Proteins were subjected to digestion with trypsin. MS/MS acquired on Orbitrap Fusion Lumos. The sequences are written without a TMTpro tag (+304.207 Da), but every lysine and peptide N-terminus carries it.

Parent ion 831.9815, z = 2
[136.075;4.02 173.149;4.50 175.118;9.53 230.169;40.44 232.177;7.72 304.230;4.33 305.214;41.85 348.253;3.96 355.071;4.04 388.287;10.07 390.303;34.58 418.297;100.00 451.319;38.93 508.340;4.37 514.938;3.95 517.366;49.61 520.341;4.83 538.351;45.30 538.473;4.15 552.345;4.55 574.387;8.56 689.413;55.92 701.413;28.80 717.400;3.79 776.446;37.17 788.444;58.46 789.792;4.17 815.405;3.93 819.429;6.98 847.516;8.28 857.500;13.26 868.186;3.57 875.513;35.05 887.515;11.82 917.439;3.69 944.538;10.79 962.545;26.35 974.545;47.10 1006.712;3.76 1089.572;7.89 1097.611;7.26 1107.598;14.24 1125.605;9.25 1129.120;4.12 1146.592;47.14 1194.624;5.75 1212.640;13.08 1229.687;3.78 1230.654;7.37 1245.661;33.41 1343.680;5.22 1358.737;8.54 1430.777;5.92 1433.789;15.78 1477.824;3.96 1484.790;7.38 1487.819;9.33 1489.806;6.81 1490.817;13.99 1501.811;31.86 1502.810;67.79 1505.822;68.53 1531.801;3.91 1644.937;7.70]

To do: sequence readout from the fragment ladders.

Converting the precursor at m/z 831.9815 (2+) to neutral mass gives 1661.948 Da.

y ions read from the C-terminal end; the starting point is water plus a proton (19.018):
y1 451.319: +432.301 = K(+304.21)
y2 538.351: +87.032 = S
y3 701.413: +163.062 = Y
y4 788.444: +87.031 = S
y5 887.515: +99.071 = V
y6 974.545: +87.030 = S
y7 1089.572: +115.027 = D
y8 1146.592: +57.020 = G
y9 1245.661: +99.069 = V
From the last y ion to the intact peptide (MH+): 417.29 = L/I with the terminal +304.21

b series (read from the N-terminus; start 1.007, a proton):
b1 418.297: +417.290 = L/I with the terminal +304.21
b2 517.366: +99.069 = V
b3 574.387: +57.021 = G
b4 689.413: +115.026 = D
b5 776.446: +87.033 = S
b6 875.513: +99.067 = V
b7 962.545: +87.032 = S
b8 1125.605: +163.060 = Y
b9 1212.640: +87.035 = S
MH+ - H2O - last b ion: 432.31 = K(+304.21)

The peptide LVGDSVSYSK is the match, with a theoretical mass of 1661.949 Da. The masses do not tell L from I, so that choice is not read from the ladders.

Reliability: very strong
Matched peaks: 418.297 is b_1; 788.444 is y_4; 689.413 is b_4; 517.366 is b_2; 1146.592 is y_8; 974.545 is y_6; 538.351 is y_2; 305.214 is intact tag; 451.319 is y_1; 776.446 is b_5; 875.513 is b_6; 390.303 is a_1; 1245.661 is y_9; 701.413 is y_3; 962.545 is b_7; 1107.598 is b_8-H2O; 857.500 is b_6-H2O; 1212.640 is b_9; 887.515 is y_5; 944.538 is b_7-H2O; 1125.605 is b_8; 574.387 is b_3; 847.516 is a_6; 1089.572 is y_7; 1097.611 is a_8; 1194.624 is b_9-H2O; 520.341 is y_2-H2O; 136.075 is imm(Y)